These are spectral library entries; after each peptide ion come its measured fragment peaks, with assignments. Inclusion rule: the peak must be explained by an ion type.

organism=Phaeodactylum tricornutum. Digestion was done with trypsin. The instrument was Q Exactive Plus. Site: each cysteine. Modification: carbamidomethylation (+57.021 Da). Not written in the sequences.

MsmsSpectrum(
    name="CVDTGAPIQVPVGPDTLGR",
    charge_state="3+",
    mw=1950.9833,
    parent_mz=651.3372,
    mz=np.array([169.133,175.118,183.149,197.128,200.139,211.143,228.134,230.113,232.111,232.139,242.149,254.149,260.105,329.678,339.201,345.140,345.223,375.132,438.272,446.271,456.249,466.228,476.177,533.201,544.275,561.297,576.241,586.226,604.237,658.350,698.348,701.289,715.371,796.361,893.481,894.471,911.492,942.430,1010.559,1121.595,1138.617]),
    intensity=np.array([2622,500,1141,958,417,797,277,169,1155,208,250,514,463,230,2905,414,192,505,365,1767,1514,277,191,282,159,276,401,935,3781,1116,304,708,4250,195,313,439,9999,436,967,213,175]),
    annotation=["int. VP-CO","y1","int. PI-CO","int. VP","int. QV-CO","int. PI","int. QV","int. TGA","a2","y2","int. IQ","int. PVG","b2","y6(2+)","int. PIQ","int. DTGA","y3","b3","int. PIQV","y4","y9(2+)","int. PVGPD","b4","b5","y5-NH3","y5","a6","b6-H2O","b6","y6","y7-NH3","b7","y7","b8-H2O","y9-H2O","y9-NH3","y9","b9","y10","y11-NH3","y11"]
)
Probability: 0.99

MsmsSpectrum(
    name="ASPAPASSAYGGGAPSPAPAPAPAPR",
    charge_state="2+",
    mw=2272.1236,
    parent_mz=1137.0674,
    mz=np.array([169.096,175.118,238.118,256.128,272.170,299.171,309.155,327.165,337.185,343.159,353.182,406.209,414.196,424.217,440.260,564.276,577.260,582.285,608.348,651.299,722.335,776.436,847.472,903.413,944.525,960.442,964.985,973.986,1058.027,1127.509,1128.613,1145.516,1199.652,1256.673,1313.689,1370.711,1533.778,1604.823,1691.835,1778.880,1849.935,1946.974,2018.012]),
    intensity=np.array([2302,1224,2049,2467,950,606,279,1286,1202,234,266,343,1064,576,1920,360,896,687,2551,297,330,2626,305,310,2328,239,303,1978,1225,259,9999,297,1144,1888,2465,6504,5495,2488,2043,2230,744,3292,283]),
    annotation=["int. PA","y1","b3-H2O","b3","y2","a4","b4-H2O","b4","int. PAPA","int. PASS","int. SPAP","b5-H2O","int. PASSA","b5","y4","b7-H2O","int. PASSAY","b7","y6","b8-H2O","b9-H2O","y8","y9","b10","y10","b11","y22-H2O(2+)","y22(2+)","y24(2+)","b14-H2O","y12","b14","y13","y14","y15","y16","y17","y18","y19","y20","y21","y22","y23"]
)
Probability: 0.99

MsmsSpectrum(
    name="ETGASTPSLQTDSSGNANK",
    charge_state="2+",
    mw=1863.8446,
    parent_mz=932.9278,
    mz=np.array([129.102,130.086,159.076,185.091,213.085,230.112,231.097,261.154,270.106,288.115,341.145,359.155,426.231,428.175,503.254,529.218,590.284,659.812,677.320,710.331,792.339,893.396,1004.418,1021.451,1134.535,1221.562,1300.600,1301.601,1318.620,1419.671,1420.680,1506.699]),
    intensity=np.array([1166,377,341,698,410,398,432,581,1104,471,2341,601,471,492,638,485,1249,1498,2268,399,760,2455,1373,1888,648,1515,578,1478,9999,663,754,1393]),
    annotation=["y1-H2O","y1-NH3","int. TG","int. PS","b2-H2O","int. QT","b2","y2","b3-H2O","b3","b4-H2O","b4","int. PSLQ","b5-H2O","y5","b6-H2O","y6","y13(2+)","y7","y14(2+)","y8","y9","y10-NH3","y10","y11","y12","y13-H2O","y13-NH3","y13","y14","y14 iso1","y15"]
)
Probability: 0.99

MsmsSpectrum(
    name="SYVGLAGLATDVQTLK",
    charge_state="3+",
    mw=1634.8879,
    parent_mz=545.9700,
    mz=np.array([129.102,130.086,136.075,143.117,147.112,157.132,171.112,185.128,217.081,223.107,228.133,242.149,251.101,260.196,270.179,299.171,361.242,429.240,444.204,471.290,485.781,489.302,502.264,588.368,620.337,630.323,648.329,703.392,786.435,804.440,857.471,875.476,1027.576,1045.585,1098.616]),
    intensity=np.array([2220,653,3161,2342,1676,316,1600,731,305,9999,1237,1318,2776,624,641,698,1446,359,354,307,263,669,399,2268,288,710,333,2220,261,2208,1449,1640,744,293,268]),
    annotation=["y1-H2O","y1-NH3","Imm-Y","int. GL-CO","y1","int. LA-CO","int. GL","int. LA","int. TD","a2","int. VQ","int. GLA","b2","y2","int. VGL","int. GLAG","y3","y8-H2O(2+)","int. TDVQ","y4-H2O","y9-H2O(2+)","y4","b5-H2O","y5","a7","b7-H2O","b7","y6","y7-H2O","y7","y8-H2O","y8","y10-H2O","y10","y11-H2O"]
)
Probability: 0.99

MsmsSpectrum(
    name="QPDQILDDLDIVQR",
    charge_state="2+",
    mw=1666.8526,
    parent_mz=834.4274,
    mz=np.array([175.118,200.139,201.122,208.107,209.091,213.086,216.097,226.118,228.133,229.117,242.149,244.092,303.176,323.134,341.145,402.244,452.175,515.330,565.261,630.350,743.437,825.426,858.467,973.493,1086.576,1199.652,1200.657,1327.719]),
    intensity=np.array([3749,1462,1975,1909,1517,1237,657,1014,1088,1601,622,4487,697,1857,4193,1176,5339,2973,2769,1113,1852,9999,2749,5252,8718,1461,1892,596]),
    annotation=["y1","int. VQ-CO","int. LD-CO","b2-H2O","b2-NH3","int. PD","int. DQ-CO","b2","int. VQ","int. LD","int. QI","int. DQ","y2","b3-H2O","b3","y3","b4-NH3","y4","b5-NH3","y5","y6","parent-H2O(2+)","y7","y8","y9","y10","y10 iso1","y11"]
)
Probability: 0.90